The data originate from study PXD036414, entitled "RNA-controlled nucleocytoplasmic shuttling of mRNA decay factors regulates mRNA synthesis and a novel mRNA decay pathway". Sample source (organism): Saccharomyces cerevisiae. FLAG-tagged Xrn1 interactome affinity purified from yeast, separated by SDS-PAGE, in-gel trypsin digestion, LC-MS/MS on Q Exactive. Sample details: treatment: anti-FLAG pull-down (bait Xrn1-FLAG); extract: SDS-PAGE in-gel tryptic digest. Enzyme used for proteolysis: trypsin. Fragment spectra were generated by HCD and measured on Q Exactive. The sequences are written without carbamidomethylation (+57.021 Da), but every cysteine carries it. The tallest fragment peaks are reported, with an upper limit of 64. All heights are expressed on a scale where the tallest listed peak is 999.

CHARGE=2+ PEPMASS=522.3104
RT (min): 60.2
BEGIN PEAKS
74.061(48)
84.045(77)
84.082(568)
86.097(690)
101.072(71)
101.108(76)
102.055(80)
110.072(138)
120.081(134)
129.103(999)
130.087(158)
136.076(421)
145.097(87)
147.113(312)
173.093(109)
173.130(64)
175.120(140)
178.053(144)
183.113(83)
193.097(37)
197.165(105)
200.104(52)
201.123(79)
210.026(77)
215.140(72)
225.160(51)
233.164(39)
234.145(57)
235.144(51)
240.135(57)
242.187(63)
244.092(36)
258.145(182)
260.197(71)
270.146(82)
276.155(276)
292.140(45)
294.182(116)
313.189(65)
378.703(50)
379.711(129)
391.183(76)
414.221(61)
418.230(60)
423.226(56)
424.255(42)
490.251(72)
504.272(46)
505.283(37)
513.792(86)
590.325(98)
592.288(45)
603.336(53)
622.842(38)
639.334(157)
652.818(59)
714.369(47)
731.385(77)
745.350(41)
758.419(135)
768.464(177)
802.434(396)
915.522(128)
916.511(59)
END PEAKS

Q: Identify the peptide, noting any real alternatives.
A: KIAQLVDEK
Confidence: near certain, 99%

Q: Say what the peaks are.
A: Imm-E-H2O at 84.045; Imm-K-NH3 at 84.082; Imm-L/I at 86.097; Imm-Q at 101.072; a1 at 101.108; Imm-E at 102.055; y1-H2O at 129.103; y1-NH3 at 130.087; y1 at 147.113; b2-NH3 at 225.160; b2 at 242.187; y2-H2O at 258.145; y2 at 276.155; internal-IAQ at 313.189; y3 at 391.183; b4-NH3 at 424.255; y4 at 490.251; parent-NH3^2 at 513.792; y5 at 603.336; y6-NH3 at 714.369; b7 at 768.464; y7 at 802.434; y8 at 915.522

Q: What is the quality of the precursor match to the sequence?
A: theoretical_mz=522.3084; error=+3.8 ppm.

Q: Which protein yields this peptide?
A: Glutamine--tRNA ligase (GLN4, P13188), residues 500 to 508.

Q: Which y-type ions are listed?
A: y1, y2, y3, y4, y5, y7 and y8.